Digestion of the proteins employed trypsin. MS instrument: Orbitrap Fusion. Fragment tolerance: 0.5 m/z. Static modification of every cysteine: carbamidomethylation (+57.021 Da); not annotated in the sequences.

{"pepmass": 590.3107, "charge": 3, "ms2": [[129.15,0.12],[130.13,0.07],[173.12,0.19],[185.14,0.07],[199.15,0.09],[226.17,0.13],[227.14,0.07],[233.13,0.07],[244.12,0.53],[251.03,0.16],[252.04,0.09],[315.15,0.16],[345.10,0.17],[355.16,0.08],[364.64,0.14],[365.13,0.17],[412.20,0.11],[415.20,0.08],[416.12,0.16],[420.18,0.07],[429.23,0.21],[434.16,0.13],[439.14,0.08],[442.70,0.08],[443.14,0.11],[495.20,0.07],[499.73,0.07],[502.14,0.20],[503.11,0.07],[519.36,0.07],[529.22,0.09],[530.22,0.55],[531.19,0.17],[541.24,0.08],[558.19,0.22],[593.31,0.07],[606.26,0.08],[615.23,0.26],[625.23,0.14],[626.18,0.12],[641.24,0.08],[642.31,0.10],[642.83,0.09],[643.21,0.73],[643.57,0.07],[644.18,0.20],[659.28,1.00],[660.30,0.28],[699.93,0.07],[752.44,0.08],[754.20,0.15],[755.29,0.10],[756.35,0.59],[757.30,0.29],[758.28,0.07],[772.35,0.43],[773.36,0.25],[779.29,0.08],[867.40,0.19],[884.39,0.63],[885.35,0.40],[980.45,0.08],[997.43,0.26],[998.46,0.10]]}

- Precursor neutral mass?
  1767.910 Da, found by subtracting 1.00728 from the m/z and multiplying the difference by 3.

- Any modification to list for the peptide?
  None.

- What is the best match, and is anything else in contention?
  DYNHIIQLLTENAPK
Match confidence: 99%

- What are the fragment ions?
  129.15: y1-18; 226.17: y2-18; 244.12: y2; 251.03: a2; 315.15: y3; 365.13: a3; 412.20: y4-17; 429.23: y4; 442.70: b7(2+); 499.73: b8(2+); 502.14: a4; 530.22: b4; 531.19: b4 13C; 541.24: y5-17; 558.19: y5; 606.26: b10(2+); 615.23: a5; 625.23: b5-18; 641.24: y6-18; 643.21: b5; 659.28: y6; 660.30: y6 13C; 756.35: b6; 757.30: b6 13C; 772.35: y7; 773.36: y7 13C; 867.40: y8-18 or b7-17; 884.39: b7; 885.35: b7 13C; 980.45: b8-17; 997.43: b8; 998.46: b8 13C

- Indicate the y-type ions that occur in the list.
  y2, y3, y4, y5, y6 and y7.

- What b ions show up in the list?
  b4, b5, b6, b7, b8 and b10.

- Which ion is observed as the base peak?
  The peak at m/z 659.28 comes from y6, that is, the last 6 residues (TENAPK), charge 1+.